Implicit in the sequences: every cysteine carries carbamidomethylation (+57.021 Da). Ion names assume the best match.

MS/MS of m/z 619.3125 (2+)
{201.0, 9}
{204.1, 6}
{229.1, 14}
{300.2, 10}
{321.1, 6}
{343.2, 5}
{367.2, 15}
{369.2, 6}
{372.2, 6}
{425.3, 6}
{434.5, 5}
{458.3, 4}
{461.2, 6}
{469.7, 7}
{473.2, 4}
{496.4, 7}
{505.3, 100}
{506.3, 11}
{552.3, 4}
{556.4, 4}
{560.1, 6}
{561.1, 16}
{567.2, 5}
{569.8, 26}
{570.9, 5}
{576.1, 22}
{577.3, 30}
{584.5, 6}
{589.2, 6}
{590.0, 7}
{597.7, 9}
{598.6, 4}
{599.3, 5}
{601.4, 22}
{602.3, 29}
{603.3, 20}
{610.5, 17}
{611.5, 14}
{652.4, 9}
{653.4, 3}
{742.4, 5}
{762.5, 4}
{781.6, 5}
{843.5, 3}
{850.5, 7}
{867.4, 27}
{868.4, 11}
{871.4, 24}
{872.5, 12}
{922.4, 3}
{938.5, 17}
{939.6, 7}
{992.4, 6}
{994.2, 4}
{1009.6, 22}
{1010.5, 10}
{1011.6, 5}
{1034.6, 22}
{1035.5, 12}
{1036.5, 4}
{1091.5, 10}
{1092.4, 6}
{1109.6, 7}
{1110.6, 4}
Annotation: 204.1 y2 +GK, 367.2 y3 +Y, 652.4 y5 +RE, 867.4 y7 +SQ, 938.5 y8 +A, 1009.6 y9 +A, 505.3 y9(2+), 569.8 y10(2+) +E, 229.1 b2 +VE, 300.2 b3 +A, 458.3 b5 +AS, 742.4 b7 +QR, 871.4 b8 +E, 1034.6 b9 +Y, 1091.5 b10 +G, 992.4 y9-NH3, 201.0 a2, 343.2 a4, 843.5 a8, 610.5 precursor-H2O(2+), 653.4 y5 iso1, 868.4 y7 iso1, 872.5 b8 iso1, 939.6 y8 iso1, 1010.5 y9 iso1, 1035.5 b9 iso1, 1092.4 b10 iso1
Ranking:
- VEAASQREYGK, probability 99%
Calculated mass: 1236.6099 Da; Mass error: +0.5 ppm; Explained intensity: 57%; Bonds covered: 10 of 10; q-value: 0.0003; Taxon: Bacillus subtilis; Stretches of unproven order: none

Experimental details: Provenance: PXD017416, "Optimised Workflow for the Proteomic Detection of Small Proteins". The sample was sourced from Bacillus subtilis subsp. subtilis str. 168. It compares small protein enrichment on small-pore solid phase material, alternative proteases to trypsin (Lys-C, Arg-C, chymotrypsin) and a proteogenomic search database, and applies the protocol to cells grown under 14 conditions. Conditions of this sample: strain: 168 trp+; material: cells; extract: Lys-C digest; method: LTQ Orbitrap Elite, CID. enzyme=trypsin. Fragmentation method: CID. The fragment scans are low resolution (about ±0.5 m/z).